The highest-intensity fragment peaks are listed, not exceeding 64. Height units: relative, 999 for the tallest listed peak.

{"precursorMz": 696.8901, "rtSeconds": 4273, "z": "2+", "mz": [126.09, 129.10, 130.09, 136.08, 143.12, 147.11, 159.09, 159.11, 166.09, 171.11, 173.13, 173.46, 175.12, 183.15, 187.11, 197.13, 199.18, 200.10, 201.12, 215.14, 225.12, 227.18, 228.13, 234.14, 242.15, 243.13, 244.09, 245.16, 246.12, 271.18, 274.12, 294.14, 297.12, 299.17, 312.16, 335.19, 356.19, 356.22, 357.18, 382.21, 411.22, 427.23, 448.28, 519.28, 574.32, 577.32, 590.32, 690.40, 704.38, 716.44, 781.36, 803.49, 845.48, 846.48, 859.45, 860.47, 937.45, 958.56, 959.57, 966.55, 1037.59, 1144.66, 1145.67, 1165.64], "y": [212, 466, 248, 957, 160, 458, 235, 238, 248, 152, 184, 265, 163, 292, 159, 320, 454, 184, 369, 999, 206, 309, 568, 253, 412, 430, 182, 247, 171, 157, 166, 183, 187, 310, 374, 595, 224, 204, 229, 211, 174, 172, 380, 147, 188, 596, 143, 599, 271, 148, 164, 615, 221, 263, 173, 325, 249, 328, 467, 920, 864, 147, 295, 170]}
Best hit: GGLQAYLIEITSK
Reliability: firm, 99%
Lower-ranked matches: none in contention
Molecular formula: C63H105N15O20
Matched intensity: 44%
Bond coverage: 10 of 12
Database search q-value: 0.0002
Observed mass: 1391.766 Da
Fragment matches:
imm. Y 136.08
y8 966.55
y9 1037.59
y7 803.49
y6 690.40
y5 577.32
y3 335.19
b3 228.13
y1-H2O 129.10
y1 147.11
y4 448.28
internal GLQ 299.17
y2 234.14
y1-NH3 130.09
b4 356.19
internal LIE 356.22
y10-H2O²⁺ 574.32
b5 427.23
y10 1165.64
internal YLIE 519.28

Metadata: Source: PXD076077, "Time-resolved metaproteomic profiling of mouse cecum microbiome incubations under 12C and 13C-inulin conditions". Mouse cecal microbial communities were incubated anaerobically in diluted medium with inulin, either unlabeled or uniformly 13C-labeled, to trace substrate assimilation into proteins by proteomic stable isotope probing. Samples were taken over a 24-hour time course (0–24 h) with biological replicates and analysed by label-free metaproteomics. Digested with trypsin. Instrument used: Orbitrap Fusion. Fragmentation used: HCD.